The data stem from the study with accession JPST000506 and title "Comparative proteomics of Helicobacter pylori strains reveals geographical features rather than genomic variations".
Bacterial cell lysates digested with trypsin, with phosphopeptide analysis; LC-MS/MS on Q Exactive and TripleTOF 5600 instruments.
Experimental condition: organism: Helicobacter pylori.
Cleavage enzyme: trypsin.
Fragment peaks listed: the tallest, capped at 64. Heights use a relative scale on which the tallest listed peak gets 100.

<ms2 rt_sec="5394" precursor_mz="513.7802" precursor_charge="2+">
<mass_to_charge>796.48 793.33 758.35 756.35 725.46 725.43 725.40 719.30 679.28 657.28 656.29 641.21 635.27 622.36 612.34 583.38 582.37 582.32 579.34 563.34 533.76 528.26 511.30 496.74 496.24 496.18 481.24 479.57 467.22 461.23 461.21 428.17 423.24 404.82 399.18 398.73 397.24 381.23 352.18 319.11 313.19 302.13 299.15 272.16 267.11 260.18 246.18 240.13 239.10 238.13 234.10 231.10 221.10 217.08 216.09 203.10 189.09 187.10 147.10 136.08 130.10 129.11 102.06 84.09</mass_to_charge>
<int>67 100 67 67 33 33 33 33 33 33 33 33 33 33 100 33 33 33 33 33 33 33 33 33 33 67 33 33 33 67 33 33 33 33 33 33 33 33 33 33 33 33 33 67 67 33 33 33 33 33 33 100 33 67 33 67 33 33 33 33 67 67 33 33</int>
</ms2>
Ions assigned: 511.30 y4; 612.34 y5 +T; 725.43 y6 +L; 796.48 y7 +A; 398.73 y7++; 231.10 b2 +TE; 302.13 b3 +A; 203.10 a2; 102.06 E immonium
Assignment: TEALTHNIK
Conf.: very strong
Formula: C44H75N13O15 | Theoretical neutral mass: 1025.5506 Da | Precursor error: -4.6 ppm | Bond coverage: 4 of 8 | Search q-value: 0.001 | Stretches of unproven order: T1-E2, H6-K9